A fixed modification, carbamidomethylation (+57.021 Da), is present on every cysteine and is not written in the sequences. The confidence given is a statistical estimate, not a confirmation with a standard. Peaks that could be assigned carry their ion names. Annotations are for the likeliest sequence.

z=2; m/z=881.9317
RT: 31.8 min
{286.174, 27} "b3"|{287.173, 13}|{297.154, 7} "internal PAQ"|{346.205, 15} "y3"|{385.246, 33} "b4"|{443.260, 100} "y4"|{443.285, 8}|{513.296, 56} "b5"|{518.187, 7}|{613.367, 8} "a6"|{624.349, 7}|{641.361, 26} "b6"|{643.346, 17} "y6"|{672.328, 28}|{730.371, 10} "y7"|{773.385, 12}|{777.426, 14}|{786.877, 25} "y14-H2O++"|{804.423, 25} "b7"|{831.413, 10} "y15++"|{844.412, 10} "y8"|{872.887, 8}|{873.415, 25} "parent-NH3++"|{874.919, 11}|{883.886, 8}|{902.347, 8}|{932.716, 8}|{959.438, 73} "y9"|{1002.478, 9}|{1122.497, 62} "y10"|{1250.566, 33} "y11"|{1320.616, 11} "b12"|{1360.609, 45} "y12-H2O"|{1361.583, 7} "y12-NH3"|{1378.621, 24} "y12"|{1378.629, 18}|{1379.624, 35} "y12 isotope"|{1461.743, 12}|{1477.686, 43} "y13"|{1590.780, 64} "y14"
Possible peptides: {"TALVQQYDNSEAPAQK": 0.99}
Molecular formula: C75H119N21O28; Theoretical neutral mass: 1761.8533 Da; Error: -2.5 ppm; Explained intensity: 82%; Bond coverage: 12 of 15; Protein match: Apolipoprotein B-100 (apoba, A0A6P6R9U7); Stretches of unproven order: E11-A12, A14-K16

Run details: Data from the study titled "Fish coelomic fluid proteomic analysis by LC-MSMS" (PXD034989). Enzyme used for proteolysis: trypsin. Spectra from timsTOF Pro.